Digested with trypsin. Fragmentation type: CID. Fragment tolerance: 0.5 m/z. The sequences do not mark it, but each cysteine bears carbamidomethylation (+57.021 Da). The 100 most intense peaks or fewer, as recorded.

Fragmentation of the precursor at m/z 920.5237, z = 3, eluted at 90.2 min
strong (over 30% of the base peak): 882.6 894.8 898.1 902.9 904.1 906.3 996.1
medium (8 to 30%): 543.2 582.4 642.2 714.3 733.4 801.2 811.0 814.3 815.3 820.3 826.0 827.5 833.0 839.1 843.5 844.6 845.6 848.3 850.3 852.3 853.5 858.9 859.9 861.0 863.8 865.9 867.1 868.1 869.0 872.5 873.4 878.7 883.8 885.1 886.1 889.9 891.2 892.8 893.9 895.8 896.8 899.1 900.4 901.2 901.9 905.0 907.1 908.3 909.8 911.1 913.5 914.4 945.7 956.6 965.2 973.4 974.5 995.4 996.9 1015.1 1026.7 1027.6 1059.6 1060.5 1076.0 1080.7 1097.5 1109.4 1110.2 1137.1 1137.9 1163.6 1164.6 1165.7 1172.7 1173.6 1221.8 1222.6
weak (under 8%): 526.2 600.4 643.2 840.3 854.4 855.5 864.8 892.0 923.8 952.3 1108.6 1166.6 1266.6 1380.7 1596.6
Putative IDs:
1) DLSNLVKPDDIVASEHLVTLLAVVAK [0.99]
PTMs: none
Formula: C124H211N31O39
Monoisotopic mass: 2758.5480 Da
Precursor mass error: +0.4 ppm
Bonds covered: 14 of 25
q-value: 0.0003
Order not shown by the fragments: S3-N4, K7-D10, I11-A13, S14-E15, T19-L20, V23-K26
Fragment annotation: 600.4 y6, 913.5 y9, 1026.7 y10, 1059.6 y20^2, 1109.4 y21^2, 1165.7 y22^2, 1266.6 y24^2, 882.6 y25^3, 543.2 b5, 642.2 b6, 1097.5 b10, 1380.7 b13, 1596.6 b15, 923.8 b17^2, 973.4 b18^2, 1137.1 b21^2, 1172.7 b22^2, 526.2 b5-NH3, 582.4 y6-H2O or y11^2, 1080.7 b20^2 or b10-NH3, 1163.6 y11 or b22-H2O^2, 1222.6 b23^2 or y23^2, 643.2 b6+i, 914.4 y9+i